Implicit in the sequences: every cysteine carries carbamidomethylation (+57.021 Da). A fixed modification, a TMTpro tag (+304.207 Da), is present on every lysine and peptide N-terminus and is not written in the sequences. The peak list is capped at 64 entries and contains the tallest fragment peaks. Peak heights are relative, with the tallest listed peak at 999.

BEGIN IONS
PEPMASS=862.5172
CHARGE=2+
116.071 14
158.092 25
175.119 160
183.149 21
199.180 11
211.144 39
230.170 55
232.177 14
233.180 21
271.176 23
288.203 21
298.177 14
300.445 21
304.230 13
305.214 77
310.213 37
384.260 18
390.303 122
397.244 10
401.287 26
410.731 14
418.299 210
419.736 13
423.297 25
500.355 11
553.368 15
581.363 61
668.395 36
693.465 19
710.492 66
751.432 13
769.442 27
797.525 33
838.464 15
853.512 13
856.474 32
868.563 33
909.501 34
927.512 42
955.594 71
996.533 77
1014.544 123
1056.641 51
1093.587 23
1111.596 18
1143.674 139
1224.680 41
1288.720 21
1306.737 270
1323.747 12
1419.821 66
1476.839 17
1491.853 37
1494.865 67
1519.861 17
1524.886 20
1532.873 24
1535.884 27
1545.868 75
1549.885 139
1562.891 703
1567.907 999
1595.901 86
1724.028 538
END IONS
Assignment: LYSTSASPLVLLR (0.99)
Mods: only the fixed ones
Calculated mass: 1723.0205 Da
Explained intensity: 51%
Cleavages seen: 12 of 12
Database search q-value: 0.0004
Protein's organism: Homo sapiens
Neutral mass: 1723.020 Da
Order taken from the database: none
Identified fragments: y1-NH3 158.092, y1 175.119, y2-NH3 271.176, y2 288.203, int. SPL 298.177, tag ion 305.214, int. PLV 310.213, y3-NH3 384.260, a1 390.303, int. SPLV 397.244, y3 401.287, b1 418.299, int. PLVL 423.297, y4 500.355, a2 553.368, b2 581.363, b3 668.395, y6-NH3 693.465, y6 710.492, b4-H2O 751.432, b4 769.442, y7 797.525, b5-H2O 838.464, parent-H2O(2+) 853.512, b5 856.474, y8 868.563, b6-H2O 909.501, b6 927.512, y9 955.594, b7-H2O 996.533, b7 1014.544, y10 1056.641, b8-H2O 1093.587, b8 1111.596, y11 1143.674, b9 1224.680, y12-H2O 1288.720, y12 1306.737, b10 1323.747, parent 1724.028

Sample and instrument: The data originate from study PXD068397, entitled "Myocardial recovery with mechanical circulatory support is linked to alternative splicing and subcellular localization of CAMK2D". Sample organism: Homo sapiens. The sample was digested using trypsin. MS/MS acquired on Q Exactive HF-X. Charge deconvolution was applied to those fragments whose charge was readable.